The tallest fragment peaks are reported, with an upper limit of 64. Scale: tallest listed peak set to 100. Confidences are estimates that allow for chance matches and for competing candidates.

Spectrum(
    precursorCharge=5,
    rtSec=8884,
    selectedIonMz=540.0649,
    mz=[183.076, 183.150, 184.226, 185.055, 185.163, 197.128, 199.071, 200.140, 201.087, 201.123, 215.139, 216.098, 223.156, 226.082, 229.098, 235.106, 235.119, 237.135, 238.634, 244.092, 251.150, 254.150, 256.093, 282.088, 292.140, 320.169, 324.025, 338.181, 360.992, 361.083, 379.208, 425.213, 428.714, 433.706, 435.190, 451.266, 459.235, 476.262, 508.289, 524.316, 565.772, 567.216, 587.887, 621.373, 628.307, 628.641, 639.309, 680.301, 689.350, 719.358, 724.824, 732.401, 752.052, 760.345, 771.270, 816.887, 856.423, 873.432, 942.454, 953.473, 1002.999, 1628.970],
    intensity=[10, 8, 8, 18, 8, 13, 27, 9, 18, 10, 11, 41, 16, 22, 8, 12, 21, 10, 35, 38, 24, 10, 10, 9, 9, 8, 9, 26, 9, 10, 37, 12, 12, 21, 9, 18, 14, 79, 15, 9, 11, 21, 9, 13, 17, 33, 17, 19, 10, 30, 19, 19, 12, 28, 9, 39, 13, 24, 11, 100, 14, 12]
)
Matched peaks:
379.208 → y(3)
476.262 → y(4)
238.634 → y(4)^2
719.358 → y(6)
856.423 → y(7)
428.714 → y(7)^2
953.473 → y(8)
724.824 → y(13)^2
760.345 → y(14)^2
816.887 → y(15)^2
873.432 → y(16)^2
628.307 → y(17)^3
244.092 → b(2)
459.235 → y(4)-NH3
565.772 → y(10)-NH3^2
226.082 → b(2)-H2O
216.098 → a(2)
183.076 → int. EA-H2O
197.128 → int. IT-H2O
201.087 → int. EA
201.123 → int. TV
215.139 → int. IT
223.156 → int. HI-CO
235.119 → int. HP
237.135 → int. VH
251.150 → int. HI
292.140 → int. GHP
320.169 → int. TVH-H2O
338.181 → int. TVH
451.266 → int. ITVH
628.641 → y(17)^3+i
Candidates:
* NEAEGITVHILAGDEGHPHGWPGFR, probability 0.90
Chemical formula: C120H174N36O36 | Calculated mass: 2695.2891 Da | Error: -0.4 ppm | Cleavages seen: 11 of 24 | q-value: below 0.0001 | Protein: Ferrous iron transport protein A (feoA-2, Q8KGB1) | Position in protein: 64-88 | Observed mass: 2695.288 Da | Residues the ladder does not order: N1-E2, A3-V8, G13-H17, G20-W21, G23-R25

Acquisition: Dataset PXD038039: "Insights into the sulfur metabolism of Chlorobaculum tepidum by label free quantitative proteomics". Sampled organism(s): Chlorobaculum tepidum TLS. Conditions of this sample: material: whole cell lysate; time: 20 hours post incubation. The peptides result from digestion with trypsin. Fragmented using HCD.